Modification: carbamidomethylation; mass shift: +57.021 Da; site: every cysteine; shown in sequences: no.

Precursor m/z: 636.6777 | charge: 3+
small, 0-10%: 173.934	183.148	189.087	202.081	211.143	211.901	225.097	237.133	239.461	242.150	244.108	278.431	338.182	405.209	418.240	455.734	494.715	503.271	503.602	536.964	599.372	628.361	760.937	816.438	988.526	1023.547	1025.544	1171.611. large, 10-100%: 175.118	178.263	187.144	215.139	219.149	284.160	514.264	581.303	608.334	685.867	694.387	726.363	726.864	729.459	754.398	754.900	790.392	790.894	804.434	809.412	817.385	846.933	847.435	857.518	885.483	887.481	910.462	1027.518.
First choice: STLVHSLFLTDLYKDR
ID confidence: 0.99
Could also be: n/a
Mods: none | Calculated monoisotopic mass: 1907.0153 Da | Error: -2.1 ppm | Matched intensity: 27% | From protein: Septin (A0A2I3ND30) | Residues: 67-82 | Observed mass: 1907.011 Da
Peak labels:
y1: 175.118
b2: 189.087
b3-H2O: 284.160
int. HSL: 338.182
y6²⁺: 405.209
y3: 418.240
y7²⁺: 455.734
y8-H2O²⁺: 503.271
y4: 581.303
y11²⁺: 685.867
y5: 694.387
y12²⁺: 754.398
y12²⁺ M+1: 754.900
y6: 809.412
b8: 885.483
y7: 910.462
y8: 1023.547

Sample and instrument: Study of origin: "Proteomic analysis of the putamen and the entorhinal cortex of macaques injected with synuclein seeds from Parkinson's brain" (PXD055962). The sample: organism: Papio (baboon). Protein cleavage by trypsin. Instrument: Orbitrap Fusion Lumos, HCD.